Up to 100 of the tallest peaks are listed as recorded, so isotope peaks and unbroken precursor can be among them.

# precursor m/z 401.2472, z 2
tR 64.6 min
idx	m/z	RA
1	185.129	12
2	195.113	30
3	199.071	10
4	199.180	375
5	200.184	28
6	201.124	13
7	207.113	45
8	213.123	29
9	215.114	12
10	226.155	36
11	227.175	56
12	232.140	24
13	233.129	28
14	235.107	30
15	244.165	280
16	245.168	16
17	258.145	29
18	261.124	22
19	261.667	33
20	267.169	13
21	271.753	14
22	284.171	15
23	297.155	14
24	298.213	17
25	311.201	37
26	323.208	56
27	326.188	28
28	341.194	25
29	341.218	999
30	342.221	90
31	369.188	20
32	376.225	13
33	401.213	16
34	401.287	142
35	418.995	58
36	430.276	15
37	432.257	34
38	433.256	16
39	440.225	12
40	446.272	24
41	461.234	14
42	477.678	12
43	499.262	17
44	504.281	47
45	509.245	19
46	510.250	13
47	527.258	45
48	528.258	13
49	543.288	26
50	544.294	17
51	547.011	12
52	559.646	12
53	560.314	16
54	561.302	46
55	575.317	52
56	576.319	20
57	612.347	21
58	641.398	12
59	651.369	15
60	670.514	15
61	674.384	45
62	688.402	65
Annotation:
m/z 244.165: y2
m/z 341.218: y3
m/z 504.281: y4
m/z 575.317: y5
m/z 688.402: y6
m/z 227.175: b2
m/z 298.213: b3
m/z 226.155: y2-H2O
m/z 323.208: y3-H2O
m/z 199.180: a2
m/z 185.129: IA internal
m/z 195.113: PP internal
m/z 207.113: AY-CO internal
m/z 233.129: YP-CO internal
m/z 235.107: AY internal
m/z 261.124: YP internal
m/z 200.184: a2+i
m/z 245.168: y2+i
m/z 342.221: y3+i
m/z 576.319: y5+i
Candidates:
  IIAYPPK | firm
Precursor error: +0.3 ppm; Bond coverage: 5 of 6; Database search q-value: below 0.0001; Protein: Glutamate synthase [NADPH] large chain (gltB, Q8KFC6); Location: 1343-1349
Another precursor seems to contribute: RPDASLQSIGR (3+), giving y2 232.140, b3 369.188, y4 432.257, b4 440.225, b5 527.258, y5 560.314

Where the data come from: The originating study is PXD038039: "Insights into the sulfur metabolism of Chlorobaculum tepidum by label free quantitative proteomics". Taxon: Chlorobaculum tepidum TLS. Conditions of this sample: material: whole cell lysate; time: 20 hours post incubation. Digest: trypsin. Note that fragmentation was by HCD.